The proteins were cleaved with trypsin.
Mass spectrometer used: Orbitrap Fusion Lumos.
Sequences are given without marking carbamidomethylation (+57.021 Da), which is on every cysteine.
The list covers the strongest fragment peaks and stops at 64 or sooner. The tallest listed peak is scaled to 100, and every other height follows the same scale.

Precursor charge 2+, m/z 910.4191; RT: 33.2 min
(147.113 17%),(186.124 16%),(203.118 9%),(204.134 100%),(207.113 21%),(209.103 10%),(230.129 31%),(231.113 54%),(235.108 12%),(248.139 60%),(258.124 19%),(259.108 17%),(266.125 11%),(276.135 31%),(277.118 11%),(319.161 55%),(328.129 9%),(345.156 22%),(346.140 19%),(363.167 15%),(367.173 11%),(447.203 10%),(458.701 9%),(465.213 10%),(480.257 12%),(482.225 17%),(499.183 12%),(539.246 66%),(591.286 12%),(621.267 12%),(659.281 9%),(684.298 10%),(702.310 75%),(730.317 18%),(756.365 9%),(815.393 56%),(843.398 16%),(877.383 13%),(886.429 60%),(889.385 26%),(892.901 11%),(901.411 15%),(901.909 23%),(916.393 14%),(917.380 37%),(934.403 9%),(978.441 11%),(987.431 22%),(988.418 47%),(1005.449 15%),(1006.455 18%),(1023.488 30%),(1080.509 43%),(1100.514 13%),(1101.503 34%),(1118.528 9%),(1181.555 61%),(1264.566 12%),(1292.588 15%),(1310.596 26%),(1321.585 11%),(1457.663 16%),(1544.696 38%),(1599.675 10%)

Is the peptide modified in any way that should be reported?
None.

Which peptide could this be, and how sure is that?
* QFSFETGHALYGYDGK, probability 99%

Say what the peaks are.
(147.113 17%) y1,(186.124 16%) y2-H2O,(203.118 9%) n/a,(204.134 100%) y2,(207.113 21%) internal FS-CO,(209.103 10%) internal HA,(230.129 31%) n/a,(231.113 54%) n/a,(235.108 12%) internal FS,(248.139 60%) a2,(258.124 19%) b2-H2O,(259.108 17%) b2-NH3,(266.125 11%) internal GHA,(276.135 31%) b2,(277.118 11%) internal FE,(319.161 55%) y3,(328.129 9%) n/a,(345.156 22%) b3-H2O,(346.140 19%) b3-NH3,(363.167 15%) b3,(367.173 11%) internal TGHA,(447.203 10%) n/a,(458.701 9%) b8-H2O++,(465.213 10%) n/a,(480.257 12%) n/a,(482.225 17%) y4,(499.183 12%) internal YGYD,(539.246 66%) y5,(591.286 12%) y11++,(621.267 12%) b5-H2O,(659.281 9%) n/a,(684.298 10%) y6-H2O,(702.310 75%) y6,(730.317 18%) n/a,(756.365 9%) n/a,(815.393 56%) y7,(843.398 16%) n/a,(877.383 13%) n/a,(886.429 60%) y8,(889.385 26%) n/a,(892.901 11%) n/a,(901.411 15%) parent-H2O++,(901.909 23%) parent-NH3++,(916.393 14%) b8-H2O,(917.380 37%) b8-NH3,(934.403 9%) b8,(978.441 11%) n/a,(987.431 22%) b9-H2O,(988.418 47%) b9-NH3,(1005.449 15%) b9,(1006.455 18%) y9-NH3,(1023.488 30%) y9,(1080.509 43%) y10,(1100.514 13%) b10-H2O,(1101.503 34%) b10-NH3,(1118.528 9%) b10,(1181.555 61%) y11,(1264.566 12%) b11-NH3,(1292.588 15%) y12-H2O,(1310.596 26%) y12,(1321.585 11%) b12-NH3,(1457.663 16%) y13,(1544.696 38%) y14,(1599.675 10%) b14-NH3